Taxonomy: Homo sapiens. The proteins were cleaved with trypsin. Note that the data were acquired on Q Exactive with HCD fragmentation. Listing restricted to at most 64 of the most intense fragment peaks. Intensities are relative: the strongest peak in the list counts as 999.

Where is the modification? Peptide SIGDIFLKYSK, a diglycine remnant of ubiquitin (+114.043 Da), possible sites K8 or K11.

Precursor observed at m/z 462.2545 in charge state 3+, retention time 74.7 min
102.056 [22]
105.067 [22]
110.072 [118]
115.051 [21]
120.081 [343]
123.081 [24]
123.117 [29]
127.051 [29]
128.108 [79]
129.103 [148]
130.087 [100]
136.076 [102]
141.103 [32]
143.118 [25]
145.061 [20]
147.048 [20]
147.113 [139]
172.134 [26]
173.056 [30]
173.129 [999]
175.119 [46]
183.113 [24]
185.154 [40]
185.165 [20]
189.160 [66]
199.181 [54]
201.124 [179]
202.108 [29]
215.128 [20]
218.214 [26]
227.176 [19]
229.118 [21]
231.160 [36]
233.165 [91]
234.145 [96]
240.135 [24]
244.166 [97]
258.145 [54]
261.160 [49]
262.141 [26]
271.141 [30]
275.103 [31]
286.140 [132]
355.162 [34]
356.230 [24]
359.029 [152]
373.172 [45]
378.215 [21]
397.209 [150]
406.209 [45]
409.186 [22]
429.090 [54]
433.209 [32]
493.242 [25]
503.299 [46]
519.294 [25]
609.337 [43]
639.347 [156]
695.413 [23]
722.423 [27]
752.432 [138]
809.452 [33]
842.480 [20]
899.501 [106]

K8 is the modified position, so the peptide reads SIGDIFLK[+114.0429]YSK. When tested against y1 at 147.113, y2 at 234.145 and y3 at 397.209, the placement at K8 holds and the placement at K11 does not.

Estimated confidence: near certain, 99%
Fragment assignments:
147.113 y1 +K
234.145 y2 +S
397.209 y3 +Y
639.347 y4 +K[+114.0429]
752.432 y5 +L
899.501 y6 +F
201.124 b2 +SI
258.145 b3 +G
373.172 b4 +D
129.103 y1-H2O
130.087 y1-NH3
183.113 b2-H2O
240.135 b3-H2O
355.162 b4-H2O
173.129 a2
145.061 int. GD-CO
173.056 int. GD
229.118 int. DI
233.165 int. IF-CO
261.160 int. IF
286.140 int. IGD
356.230 int. LK[+114.0429]
378.215 int. K[+114.0429]Y-CO
406.209 int. K[+114.0429]Y
433.209 int. GDIF
493.242 int. K[+114.0429]YS
503.299 int. FLK[+114.0429]
519.294 int. LK[+114.0429]Y
120.081 immonium F
136.076 immonium Y